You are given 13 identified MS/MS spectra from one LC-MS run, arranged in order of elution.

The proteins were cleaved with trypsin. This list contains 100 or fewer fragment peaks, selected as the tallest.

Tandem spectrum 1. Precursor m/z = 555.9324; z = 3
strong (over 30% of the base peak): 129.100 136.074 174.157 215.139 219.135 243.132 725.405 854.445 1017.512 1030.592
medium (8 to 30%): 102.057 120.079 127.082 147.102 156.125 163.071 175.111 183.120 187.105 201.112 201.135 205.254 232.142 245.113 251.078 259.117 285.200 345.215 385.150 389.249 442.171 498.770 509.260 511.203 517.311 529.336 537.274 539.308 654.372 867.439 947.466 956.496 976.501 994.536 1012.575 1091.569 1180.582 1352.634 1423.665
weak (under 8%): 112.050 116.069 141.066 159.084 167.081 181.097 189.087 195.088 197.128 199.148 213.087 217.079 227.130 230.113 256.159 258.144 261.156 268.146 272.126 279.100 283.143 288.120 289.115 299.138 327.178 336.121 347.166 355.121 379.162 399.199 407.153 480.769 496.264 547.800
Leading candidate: IEAGDYYEAHQTLR
Posterior probability: 0.99
Precursor error: -2.4 ppm | Explained intensity: 30% | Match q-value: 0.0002 | Precursor neutral mass: 1664.775 Da | Order not shown by the fragments: I1-E2, G4-D5, T12-R14
Annotated peaks:
389.249: y3
517.311: y4
654.372: y5
725.405: y6
854.445: y7
1017.512: y8
509.260: y8^2
1180.582: y9
1352.634: y11
1423.665: y12
243.132: b2
215.139: a2
336.121: int GDY
407.153: int AGDY
136.074: Imm-Y

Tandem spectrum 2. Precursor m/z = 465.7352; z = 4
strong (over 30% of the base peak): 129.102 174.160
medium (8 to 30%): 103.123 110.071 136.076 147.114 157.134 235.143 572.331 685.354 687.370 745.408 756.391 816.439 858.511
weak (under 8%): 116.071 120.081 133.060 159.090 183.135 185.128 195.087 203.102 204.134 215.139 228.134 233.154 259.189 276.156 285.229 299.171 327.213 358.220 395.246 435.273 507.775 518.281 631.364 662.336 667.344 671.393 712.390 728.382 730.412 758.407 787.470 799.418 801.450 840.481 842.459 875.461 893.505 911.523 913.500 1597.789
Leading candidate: VYPGHEYTAGNVHFIR
Posterior probability: 0.90
Precursor error: +0.1 ppm | Explained intensity: 17% | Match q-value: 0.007 | Precursor neutral mass: 1858.912 Da | Order not shown by the fragments: V1-Y2, P3-Y7, G10-N11, F14-R16
Annotated peaks:
435.273: y3
572.331: y4
671.393: y5
842.459: y7
913.500: y8
507.775: y9^2
1597.789: y14
235.143: a2
110.071: Imm-H
120.081: Imm-F
136.076: Imm-Y
Another precursor seems to contribute: LANLIEEK, 2+, precursor 465.27. Ions: y1 147.114, b2 185.128, y2 276.156, b3 299.171, y4 518.281, y5 631.364, y6 745.408

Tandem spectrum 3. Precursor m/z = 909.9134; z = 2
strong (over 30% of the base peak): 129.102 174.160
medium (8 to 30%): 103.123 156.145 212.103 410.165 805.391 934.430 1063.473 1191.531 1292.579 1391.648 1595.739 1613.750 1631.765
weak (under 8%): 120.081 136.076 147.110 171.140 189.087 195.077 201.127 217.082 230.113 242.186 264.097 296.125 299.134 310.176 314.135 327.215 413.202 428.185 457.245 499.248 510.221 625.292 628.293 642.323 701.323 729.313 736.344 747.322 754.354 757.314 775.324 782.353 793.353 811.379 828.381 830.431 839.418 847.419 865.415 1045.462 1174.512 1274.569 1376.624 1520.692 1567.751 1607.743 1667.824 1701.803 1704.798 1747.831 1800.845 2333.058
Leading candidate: NPSEVTQEEYNAFYK
Posterior probability: 0.99
Precursor error: +0.8 ppm | Explained intensity: 50% | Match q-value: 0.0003 | Precursor neutral mass: 1817.812 Da | Order not shown by the fragments: N1-P2, N11-A12
Annotated peaks:
147.110: y1
310.176: y2
457.245: y3
642.323: y5
805.391: y6
934.430: y7
1063.473: y8
1191.531: y9
1292.579: y10
1391.648: y11
1520.692: y12
212.103: b2
299.134: b3
628.293: b6
129.102: y1-18
625.292: y5-17
1045.462: y8-18
1174.512: y9-17
1274.569: y10-18
195.077: b2-17
410.165: b4-18
510.221: b5-17
296.125: int PSE-18
314.135: int PSE
413.202: int PSEV
120.081: Imm-F
136.076: Imm-Y

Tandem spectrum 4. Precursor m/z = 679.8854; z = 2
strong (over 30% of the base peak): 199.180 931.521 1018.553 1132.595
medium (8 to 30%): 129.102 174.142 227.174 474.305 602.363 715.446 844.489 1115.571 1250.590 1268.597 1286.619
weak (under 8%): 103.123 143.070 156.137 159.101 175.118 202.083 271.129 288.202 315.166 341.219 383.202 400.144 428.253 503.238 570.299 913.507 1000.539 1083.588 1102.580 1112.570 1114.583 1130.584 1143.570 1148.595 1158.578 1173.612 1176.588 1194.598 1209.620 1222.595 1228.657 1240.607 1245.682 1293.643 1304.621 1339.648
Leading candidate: IINSSEIQSVLR
Posterior probability: 0.99
Precursor error: -0.2 ppm | Explained intensity: 73% | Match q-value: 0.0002 | Precursor neutral mass: 1357.756 Da | Order not shown by the fragments: S9-V10
Annotated peaks:
175.118: y1
288.202: y2
474.305: y4
602.363: y5
715.446: y6
844.489: y7
931.521: y8
1018.553: y9
1132.595: y10
1245.682: y11
227.174: b2
341.219: b3
428.253: b4
913.507: y8-18
1000.539: y9-18
1114.583: y10-18
1115.571: y10-17
1228.657: y11-17
199.180: a2
202.083: int NS
315.166: int INS

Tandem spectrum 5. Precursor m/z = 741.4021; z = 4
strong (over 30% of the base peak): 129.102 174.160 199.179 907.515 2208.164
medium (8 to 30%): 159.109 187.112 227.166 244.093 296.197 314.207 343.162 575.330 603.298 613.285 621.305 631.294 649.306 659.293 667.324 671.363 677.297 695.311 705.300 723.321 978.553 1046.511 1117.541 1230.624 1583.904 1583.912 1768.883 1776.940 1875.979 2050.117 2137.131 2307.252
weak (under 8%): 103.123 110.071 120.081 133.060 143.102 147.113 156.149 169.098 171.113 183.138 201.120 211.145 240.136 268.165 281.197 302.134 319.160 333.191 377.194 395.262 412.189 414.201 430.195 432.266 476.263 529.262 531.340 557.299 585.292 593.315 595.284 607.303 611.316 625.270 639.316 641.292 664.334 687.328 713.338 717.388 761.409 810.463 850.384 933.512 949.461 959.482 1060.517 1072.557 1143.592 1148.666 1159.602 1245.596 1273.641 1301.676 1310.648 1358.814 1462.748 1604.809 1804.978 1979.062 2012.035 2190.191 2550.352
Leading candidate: LLSVDQVASANSGHPGAPLGLAPAAHVVWK
Posterior probability: 0.99
Precursor error: -1.1 ppm | Explained intensity: 45% | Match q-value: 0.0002 | Precursor neutral mass: 2961.579 Da | Order not shown by the fragments: L1-S3, D5-Q6, N11-H14, P15-A17, P18-L19, G20-L21, A24-V27
Annotated peaks:
147.113: y1
333.191: y2
432.266: y3
810.463: y7
907.515: y8
978.553: y9
1148.666: y11
1358.814: y13
1583.904: y16
1979.062: y20
2050.117: y21
2137.131: y22
2208.164: y23
2307.252: y24
2550.352: y26
314.207: b3
1604.809: b17
129.102: y1-18
2190.191: y23-18
296.197: b3-18
395.262: b4-18
199.179: a2
240.136: int APA
268.165: int PLG
302.134: int SVD
343.162: int VDQ
377.194: int PAAH
414.201: int DQVA
430.195: int SVDQ
476.263: int PAAHV
575.330: int PAAHVV
110.071: Imm-H

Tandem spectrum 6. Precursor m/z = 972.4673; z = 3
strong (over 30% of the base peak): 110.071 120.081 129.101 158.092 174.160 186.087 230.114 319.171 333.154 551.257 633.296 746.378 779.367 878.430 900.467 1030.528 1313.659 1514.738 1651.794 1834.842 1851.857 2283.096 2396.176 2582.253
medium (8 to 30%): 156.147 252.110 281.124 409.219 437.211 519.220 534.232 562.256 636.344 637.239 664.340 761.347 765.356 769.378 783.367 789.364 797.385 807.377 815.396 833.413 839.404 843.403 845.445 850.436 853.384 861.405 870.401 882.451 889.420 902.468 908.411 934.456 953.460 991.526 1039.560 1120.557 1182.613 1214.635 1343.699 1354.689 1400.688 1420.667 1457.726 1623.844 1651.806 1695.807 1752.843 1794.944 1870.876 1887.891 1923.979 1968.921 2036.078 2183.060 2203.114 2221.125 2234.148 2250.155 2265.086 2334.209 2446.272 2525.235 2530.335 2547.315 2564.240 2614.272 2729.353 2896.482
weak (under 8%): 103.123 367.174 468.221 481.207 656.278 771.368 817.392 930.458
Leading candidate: NAFGELTTLSETHGGSPWGAGVIAGADGSR
Posterior probability: 0.99
Precursor error: -1.5 ppm | Explained intensity: 34% | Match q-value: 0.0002 | Precursor neutral mass: 2914.380 Da | Order not shown by the fragments: G4-E5, L6-T7, T8-L9, S10-E11, P17-W18, G19-A20, G25-D27, G28-R30
Annotated peaks:
319.171: y3
562.256: y6
633.296: y7
746.378: y8
845.445: y9
902.468: y10
1030.528: y12
1313.659: y14
1400.688: y15
1457.726: y16
1514.738: y17
1651.794: y18
1752.843: y19
1968.921: y21
2183.060: y23
934.456: y29^3
186.087: b2
333.154: b3
519.220: b5
2283.096: b23
817.392: y18-18^2
930.458: b9-17
2265.086: b23-18
158.092: a2
252.110: int HGG
110.071: Imm-H
120.081: Imm-F

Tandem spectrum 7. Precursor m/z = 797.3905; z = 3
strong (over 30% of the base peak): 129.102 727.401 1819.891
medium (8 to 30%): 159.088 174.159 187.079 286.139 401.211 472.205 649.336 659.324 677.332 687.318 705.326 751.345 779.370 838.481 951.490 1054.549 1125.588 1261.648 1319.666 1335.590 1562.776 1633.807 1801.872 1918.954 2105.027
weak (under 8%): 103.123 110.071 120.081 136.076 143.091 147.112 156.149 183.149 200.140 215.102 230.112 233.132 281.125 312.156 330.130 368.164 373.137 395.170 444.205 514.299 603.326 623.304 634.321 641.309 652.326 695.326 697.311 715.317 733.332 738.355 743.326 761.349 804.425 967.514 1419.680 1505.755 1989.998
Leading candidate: ADVDAVWAGWGHASENPLLPER
Posterior probability: 0.99
Precursor error: +1.9 ppm | Explained intensity: 37% | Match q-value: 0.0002 | Precursor neutral mass: 2389.150 Da | Order not shown by the fragments: A1-V3, G11-H12, N16-L18, P20-R22
Annotated peaks:
401.211: y3
514.299: y4
838.481: y7
967.514: y8
1054.549: y9
1125.588: y10
1319.666: y12
1505.755: y13
1562.776: y14
1633.807: y15
1819.891: y16
1918.954: y17
1989.998: y18
2105.027: y19
286.139: b3
472.205: b5
1801.872: y16-18
330.130: int DVD
110.071: Imm-H

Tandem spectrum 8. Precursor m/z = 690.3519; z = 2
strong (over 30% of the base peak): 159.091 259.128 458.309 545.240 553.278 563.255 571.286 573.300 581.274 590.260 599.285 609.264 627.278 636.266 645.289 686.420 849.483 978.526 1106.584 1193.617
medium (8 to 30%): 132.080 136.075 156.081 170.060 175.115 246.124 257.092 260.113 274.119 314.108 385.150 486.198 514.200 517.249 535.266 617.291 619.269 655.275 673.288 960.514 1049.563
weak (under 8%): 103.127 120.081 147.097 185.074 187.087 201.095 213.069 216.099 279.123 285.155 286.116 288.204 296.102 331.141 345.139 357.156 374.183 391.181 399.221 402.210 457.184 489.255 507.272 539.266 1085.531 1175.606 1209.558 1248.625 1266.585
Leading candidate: WSGAEYIDGLLR
Posterior probability: 0.99
Precursor error: +0.8 ppm | Explained intensity: 40% | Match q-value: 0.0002 | Precursor neutral mass: 1378.689 Da | Order not shown by the fragments: I7-D8, G9-L10, L11-R12
Annotated peaks:
288.204: y2
458.309: y4
686.420: y6
849.483: y7
978.526: y8
1049.563: y9
1106.584: y10
1193.617: y11
274.119: b2
331.141: b3
960.514: y8-18
1175.606: y11-18
246.124: a2
216.099: int SGA
345.139: int SGAE
399.221: int IDGL
136.075: Imm-Y
159.091: Imm-W

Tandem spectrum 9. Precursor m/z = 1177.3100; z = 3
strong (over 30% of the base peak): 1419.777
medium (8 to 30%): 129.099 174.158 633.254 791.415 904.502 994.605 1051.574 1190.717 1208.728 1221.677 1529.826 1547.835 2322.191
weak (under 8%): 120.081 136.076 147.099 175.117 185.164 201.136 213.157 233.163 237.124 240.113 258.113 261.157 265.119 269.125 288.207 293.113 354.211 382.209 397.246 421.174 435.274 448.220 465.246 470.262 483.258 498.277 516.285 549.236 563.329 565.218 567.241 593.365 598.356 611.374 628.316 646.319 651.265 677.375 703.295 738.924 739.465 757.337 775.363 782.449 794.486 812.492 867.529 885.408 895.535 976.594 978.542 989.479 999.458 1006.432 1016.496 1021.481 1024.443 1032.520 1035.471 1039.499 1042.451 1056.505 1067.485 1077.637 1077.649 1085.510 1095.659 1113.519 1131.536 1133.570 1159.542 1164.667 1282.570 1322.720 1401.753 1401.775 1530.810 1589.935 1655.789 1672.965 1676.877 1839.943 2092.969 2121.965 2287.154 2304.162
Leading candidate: IVEQKPVTVTLPNGLTYEQPTGLFINNQFIR
Posterior probability: 0.99
Precursor error: +2.9 ppm | Explained intensity: 68% | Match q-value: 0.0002 | Precursor neutral mass: 3528.908 Da | Order not shown by the fragments: I1-V2, E3-Q4, P6-V7, P12-G14
Annotated peaks:
175.117: y1
288.207: y2
435.274: y3
563.329: y4
677.375: y5
791.415: y6
904.502: y7
1051.574: y8
1164.667: y9
1221.677: y10
1322.720: y11
1419.777: y12
1547.835: y13
1676.877: y14
1839.943: y15
2322.191: y20
1530.810: y27^2
213.157: b2
470.262: b4
598.356: b5
794.486: b7
895.535: b8
994.605: b9
1095.659: b10
1208.728: b11
738.924: b14^2
1589.935: b15
1401.753: y12-18
1529.826: y13-18
2304.162: y20-18
976.594: b9-18
1077.637: b10-18
1190.717: b11-18
1672.965: b16-18
185.164: a2
867.529: a8
237.124: int TY-28
265.119: int TY
269.125: int PNG
293.113: int YE
354.211: int QKP
382.209: int LPNG
397.246: int PVTV
421.174: int YEQ
483.258: int EQKP
516.285: int PTGLF
611.374: int PVTVTL
646.319: int PNGLTY
120.081: Imm-F
136.076: Imm-Y

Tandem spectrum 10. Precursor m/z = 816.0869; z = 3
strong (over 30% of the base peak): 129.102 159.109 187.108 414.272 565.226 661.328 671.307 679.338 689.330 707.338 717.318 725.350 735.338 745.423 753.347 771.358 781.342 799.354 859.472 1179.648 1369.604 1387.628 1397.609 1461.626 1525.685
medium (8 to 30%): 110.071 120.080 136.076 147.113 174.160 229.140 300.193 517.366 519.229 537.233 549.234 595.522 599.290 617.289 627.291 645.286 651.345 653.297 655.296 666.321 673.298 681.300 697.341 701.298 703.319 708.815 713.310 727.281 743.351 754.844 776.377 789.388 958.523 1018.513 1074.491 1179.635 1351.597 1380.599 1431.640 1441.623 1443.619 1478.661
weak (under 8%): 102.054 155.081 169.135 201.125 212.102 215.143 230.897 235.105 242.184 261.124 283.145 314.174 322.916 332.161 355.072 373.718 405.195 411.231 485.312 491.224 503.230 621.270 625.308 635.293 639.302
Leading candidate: SVLAEFEELNVEQVNPYAPGLK
Posterior probability: 0.90
Precursor error: -1.6 ppm | Explained intensity: 17% | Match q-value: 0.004 | Precursor neutral mass: 2445.239 Da | Order not shown by the fragments: S1-V2, A4-E7, E8-L9, N10-Q13, P16-Y17, P19-L21
Annotated peaks:
147.113: y1
414.272: y4
485.312: y5
745.423: y7
859.472: y8
958.523: y9
187.108: b2
300.193: b3
776.377: b7
1018.513: b9
129.102: y1-18
102.054: Imm-E
120.080: Imm-F
136.076: Imm-Y

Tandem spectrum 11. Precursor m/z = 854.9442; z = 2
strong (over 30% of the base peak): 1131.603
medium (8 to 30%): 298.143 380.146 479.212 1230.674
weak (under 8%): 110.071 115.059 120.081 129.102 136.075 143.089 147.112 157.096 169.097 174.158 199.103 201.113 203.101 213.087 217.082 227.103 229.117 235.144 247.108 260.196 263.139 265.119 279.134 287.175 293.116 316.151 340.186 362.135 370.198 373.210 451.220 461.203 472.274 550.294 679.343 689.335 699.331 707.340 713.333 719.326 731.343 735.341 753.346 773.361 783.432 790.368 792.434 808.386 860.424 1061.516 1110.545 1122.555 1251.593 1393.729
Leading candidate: VSEYVPEIIEFVER
Posterior probability: 0.90
Precursor error: +1.1 ppm | Explained intensity: 64% | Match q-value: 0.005 | Precursor neutral mass: 1707.874 Da | Order not shown by the fragments: V1-E3, P6-I8, F11-R14
Annotated peaks:
550.294: y4
679.343: y5
792.434: y6
1131.603: y9
1230.674: y10
1393.729: y11
316.151: b3
479.212: b4
169.097: b2-18
298.143: b3-18
461.203: b4-18
451.220: a4
217.082: int SE
227.103: int PE
229.117: int VE
235.144: int YV-28
263.139: int YV
265.119: int EY-28
293.116: int EY
340.186: int PEI
362.135: int SEY-18
380.146: int SEY
120.081: Imm-F
136.075: Imm-Y

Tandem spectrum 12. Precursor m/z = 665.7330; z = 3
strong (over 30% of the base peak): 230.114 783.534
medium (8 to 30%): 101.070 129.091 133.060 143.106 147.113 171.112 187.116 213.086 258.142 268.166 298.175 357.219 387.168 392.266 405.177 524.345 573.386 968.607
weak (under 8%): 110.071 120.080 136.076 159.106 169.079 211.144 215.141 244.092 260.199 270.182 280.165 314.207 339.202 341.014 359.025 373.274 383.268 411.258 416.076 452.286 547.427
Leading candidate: VSVAVLGSSGGIGQPLSLLLK
Posterior probability: 0.90
Precursor error: -0.2 ppm | Explained intensity: 48% | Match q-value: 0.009 | Precursor neutral mass: 1994.177 Da | Order not shown by the fragments: V1-A4, V5-I12, G13-Q14, P15-L16, S17-L18
Annotated peaks:
147.113: y1
260.199: y2
373.274: y3
573.386: y5
783.534: y7
392.266: y7^2
968.607: y9
357.219: b4
383.268: y7-18^2
268.166: b3-18
339.202: b4-18
258.142: int SVA
270.182: int VAV
280.165: int PLS-18
298.175: int PLS
314.207: int LSL
411.258: int PLSL
524.345: int PLSLL
101.070: Imm-Q

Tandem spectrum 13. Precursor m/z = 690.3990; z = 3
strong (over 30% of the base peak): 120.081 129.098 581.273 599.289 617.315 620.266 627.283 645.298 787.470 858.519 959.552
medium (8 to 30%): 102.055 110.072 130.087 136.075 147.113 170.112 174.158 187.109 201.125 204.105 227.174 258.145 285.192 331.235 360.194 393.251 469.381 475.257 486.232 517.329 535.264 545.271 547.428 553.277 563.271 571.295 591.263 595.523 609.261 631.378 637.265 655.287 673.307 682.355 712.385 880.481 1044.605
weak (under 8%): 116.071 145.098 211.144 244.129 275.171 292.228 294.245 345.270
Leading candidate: LLEENIVSVLTAGVNSVAIK
Posterior probability: 0.90
Precursor error: -1.4 ppm | Explained intensity: 23% | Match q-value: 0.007 | Precursor neutral mass: 2068.175 Da | Order not shown by the fragments: E3-I6, V7-L10, G13-V14, S16-V17, A18-I19
Annotated peaks:
147.113: y1
331.235: y3
517.329: y5
631.378: y6
787.470: y8
858.519: y9
959.552: y10
227.174: b2
712.385: b6
130.087: y1-17
880.481: b8-18
258.145: int SVA
102.055: Imm-E